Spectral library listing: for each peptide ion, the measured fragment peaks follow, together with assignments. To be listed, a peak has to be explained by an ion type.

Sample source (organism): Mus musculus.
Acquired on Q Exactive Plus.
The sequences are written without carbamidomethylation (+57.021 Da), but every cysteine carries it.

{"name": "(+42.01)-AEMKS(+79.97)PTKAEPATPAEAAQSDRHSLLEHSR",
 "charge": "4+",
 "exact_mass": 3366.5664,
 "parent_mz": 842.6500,
 "peaks": {"1464.64": [266, "b13"], "1446.64": [408, "b13-H2O"], "1366.66": [297, "b13-H3PO4"], "1195.50": [1536, "b10"], "1187.08": [687, "y22²⁺"], "1151.56": [611, "y21²⁺"], "1142.56": [248, "y21-H2O²⁺"], "1134.62": [246, "y9"], "1097.52": [831, "b10-H3PO4"], "1087.04": [5718, "y20²⁺"], "1078.03": [465, "y20-H2O²⁺"], "1038.51": [1132, "y19²⁺"], "1002.99": [1892, "y18²⁺"], "995.42": [274, "b8"], "952.47": [10000, "y17²⁺"], "943.96": [515, "y17-NH3²⁺"], "943.46": [323, "y17-H2O²⁺"], "903.94": [1143, "y16²⁺"], "900.46": [347, "y25³⁺"], "868.42": [1158, "y15²⁺"], "849.31": [329, "b7-H2O"], "838.88": [261, "precursor-NH3⁴⁺ iso2"], "838.64": [775, "precursor-NH3⁴⁺ iso1"], "838.39": [886, "precursor-NH3⁴⁺"], "838.15": [475, "precursor-H2O⁴⁺"], "834.41": [524, "y23³⁺"], "818.89": [295, "precursor-H3PO4⁴⁺ iso3"], "818.65": [954, "precursor-H3PO4⁴⁺ iso2"], "818.40": [1329, "precursor-H3PO4⁴⁺ iso1"], "818.16": [785, "precursor-H3PO4⁴⁺"], "803.90": [1111, "y14²⁺"], "768.38": [749, "y13²⁺"], "732.83": [463, "b13²⁺"], "725.03": [1376, "y20³⁺"], "723.82": [417, "b13-H2O²⁺"], "683.84": [587, "b13-H3PO4²⁺"], "682.30": [289, "b12²⁺"], "669.00": [509, "y18³⁺"], "635.31": [2485, "y17³⁺"], "633.31": [253, "b12-H3PO4²⁺"], "598.25": [883, "b10²⁺"], "571.25": [442, "b5-H3PO4"], "567.81": [467, "y9²⁺"], "549.27": [567, "b10-H3PO4²⁺"], "527.28": [248, "int(PTKAE)"], "399.21": [433, "y3"], "374.14": [504, "b3"], "298.14": [305, "int(AEP)"], "270.14": [718, "int(PAT)"], "260.14": [263, "int(MK)"], "243.10": [1221, "b2"]}}
Match confidence: high, 95%

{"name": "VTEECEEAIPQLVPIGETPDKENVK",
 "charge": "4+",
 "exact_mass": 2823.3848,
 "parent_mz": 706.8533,
 "peaks": {"1425.75": [789, "y13"], "1326.69": [10000, "y12"], "1116.55": [2673, "y10"], "1061.44": [1443, "b9"], "948.36": [4065, "b8"], "882.48": [4441, "y16²⁺"], "877.32": [2284, "b7"], "829.44": [3564, "y7"], "769.92": [1644, "y14²⁺"], "713.37": [2064, "y13²⁺"], "683.33": [737, "int(PDKENV)"], "663.85": [9180, "y12²⁺"], "654.84": [756, "y12-H2O²⁺"], "617.36": [1083, "y5"], "588.65": [5635, "y16³⁺"], "558.78": [916, "y10²⁺"], "498.26": [741, "int(PIGET)"], "490.16": [1130, "int(CEEA)"], "465.75": [1234, "y8²⁺"], "438.27": [6108, "int(PQLV)"], "419.12": [1506, "int(EEC)"], "415.22": [1046, "y7²⁺"], "401.11": [688, "int(EEC-H2O)"], "397.21": [706, "int(PIGE)"], "341.22": [1276, "int(QLV)"], "340.21": [1219, "int(IPQ) iso1"], "339.20": [8486, "int(IPQ)"], "226.12": [7300, "int(PQ)"]}}
Match confidence: very high, 99%